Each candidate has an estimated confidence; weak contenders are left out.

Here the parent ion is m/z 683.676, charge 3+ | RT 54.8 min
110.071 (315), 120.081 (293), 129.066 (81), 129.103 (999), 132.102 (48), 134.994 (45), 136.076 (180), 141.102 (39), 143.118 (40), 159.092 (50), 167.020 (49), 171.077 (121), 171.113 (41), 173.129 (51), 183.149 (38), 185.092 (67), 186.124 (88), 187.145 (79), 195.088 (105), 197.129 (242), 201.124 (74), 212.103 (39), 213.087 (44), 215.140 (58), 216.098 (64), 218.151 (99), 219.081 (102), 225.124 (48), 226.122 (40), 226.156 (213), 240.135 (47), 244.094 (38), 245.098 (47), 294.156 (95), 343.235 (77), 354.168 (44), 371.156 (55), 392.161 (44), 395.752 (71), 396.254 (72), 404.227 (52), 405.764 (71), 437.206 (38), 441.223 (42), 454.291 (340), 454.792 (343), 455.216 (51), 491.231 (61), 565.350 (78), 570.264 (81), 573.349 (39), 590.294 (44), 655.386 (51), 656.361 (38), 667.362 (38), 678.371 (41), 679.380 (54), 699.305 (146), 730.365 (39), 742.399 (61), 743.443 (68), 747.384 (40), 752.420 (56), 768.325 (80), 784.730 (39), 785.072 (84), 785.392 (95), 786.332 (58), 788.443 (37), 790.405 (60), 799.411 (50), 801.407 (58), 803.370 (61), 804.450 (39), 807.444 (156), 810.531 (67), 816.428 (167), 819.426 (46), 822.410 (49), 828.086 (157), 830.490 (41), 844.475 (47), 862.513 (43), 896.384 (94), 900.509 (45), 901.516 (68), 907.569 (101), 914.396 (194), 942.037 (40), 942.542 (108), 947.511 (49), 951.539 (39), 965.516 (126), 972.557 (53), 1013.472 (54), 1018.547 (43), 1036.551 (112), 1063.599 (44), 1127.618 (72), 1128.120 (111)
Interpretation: GHVFEESQVAGTPM(ox)FVVKA
Estimated confidence: very high, 99%
Elemental formula: C92H141N23O28S
Explained intensity: 29%
Protein match: Elongation factor 2 (EEF2, P13639)
Protein positions: 768-786
Observed mass: 2048.006 Da
Stretches of unproven order: G1-H2, G11-T12, P13-V17, K18-A19
Marked peaks:
m/z 110.071: imm. H
m/z 120.081: imm. F
m/z 195.088: b2
m/z 201.124: y2-NH3
m/z 218.151: y2
m/z 294.156: b3
m/z 392.161: int. PM(ox)F
m/z 404.227: y7++
m/z 441.223: b4
m/z 491.231: int. PM(ox)FV
m/z 570.264: b5
m/z 699.305: b6
m/z 743.443: y7-CH4SO
m/z 768.325: b7-H2O
m/z 786.332: b7
m/z 790.405: y7-NH3
m/z 807.444: y7
m/z 896.384: b8-H2O
m/z 901.516: y9-CH4SO
m/z 914.396: b8
m/z 947.511: y9-H2O
m/z 965.516: y9
m/z 972.557: y10-CH4SO
m/z 1013.472: b9
m/z 1018.547: y10-H2O
m/z 1036.551: y10

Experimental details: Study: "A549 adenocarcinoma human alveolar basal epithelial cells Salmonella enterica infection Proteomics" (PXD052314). Species listed for the study: Escherichia coli and Homo sapiens. Experimental condition: strain: A549; material: cells. Was there a digestion step? No, the peptides were measured without protease treatment. Acquisition: HCD on Orbitrap Exploris 480.